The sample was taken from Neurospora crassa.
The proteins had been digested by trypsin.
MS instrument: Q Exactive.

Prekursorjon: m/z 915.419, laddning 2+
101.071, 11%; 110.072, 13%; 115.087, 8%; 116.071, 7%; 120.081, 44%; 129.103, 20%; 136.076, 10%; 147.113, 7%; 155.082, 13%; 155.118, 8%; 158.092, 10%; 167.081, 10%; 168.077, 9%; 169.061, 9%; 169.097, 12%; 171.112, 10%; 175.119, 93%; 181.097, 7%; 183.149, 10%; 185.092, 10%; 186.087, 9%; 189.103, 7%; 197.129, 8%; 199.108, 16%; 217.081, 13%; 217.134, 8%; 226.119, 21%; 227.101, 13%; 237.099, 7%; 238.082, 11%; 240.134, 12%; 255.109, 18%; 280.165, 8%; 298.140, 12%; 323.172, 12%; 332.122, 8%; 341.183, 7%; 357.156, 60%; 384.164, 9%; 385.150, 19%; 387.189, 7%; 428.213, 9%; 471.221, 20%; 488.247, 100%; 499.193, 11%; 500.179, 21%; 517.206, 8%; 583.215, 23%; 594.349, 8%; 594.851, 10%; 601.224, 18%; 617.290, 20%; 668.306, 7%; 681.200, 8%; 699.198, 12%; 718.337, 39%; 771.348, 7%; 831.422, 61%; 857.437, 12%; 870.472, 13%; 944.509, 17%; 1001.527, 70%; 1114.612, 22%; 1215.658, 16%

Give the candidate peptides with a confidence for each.
QGS[Phospho]FDTLGILTEPTDR, probability 98%

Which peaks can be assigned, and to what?
m/z 101.071: a1
m/z 120.081: imm. F
m/z 158.092: a2
m/z 168.077: b2-H2O
m/z 169.061: b2-NH3
m/z 171.112: int LG
m/z 175.119: y1
m/z 181.097: int PT-H2O
m/z 186.087: b2
m/z 199.108: int PT
m/z 217.081: int DT
m/z 227.101: int EP
m/z 255.109: b3-H3PO4
m/z 387.189: int DTLG
m/z 471.221: y4-NH3
m/z 488.247: y4
m/z 517.206: b5-H3PO4
m/z 617.290: y5
m/z 699.198: b6-NH3
m/z 718.337: y6
m/z 831.422: y7
m/z 944.509: y8
m/z 1001.527: y9
m/z 1114.612: y10
m/z 1215.658: y11

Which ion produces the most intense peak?
m/z 488.247: y4, the last 4 residues (PTDR), charge 1+.

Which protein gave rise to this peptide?
SET-4 (set-4, Q7RZ84), residues 550 to 565.

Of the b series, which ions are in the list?
b2.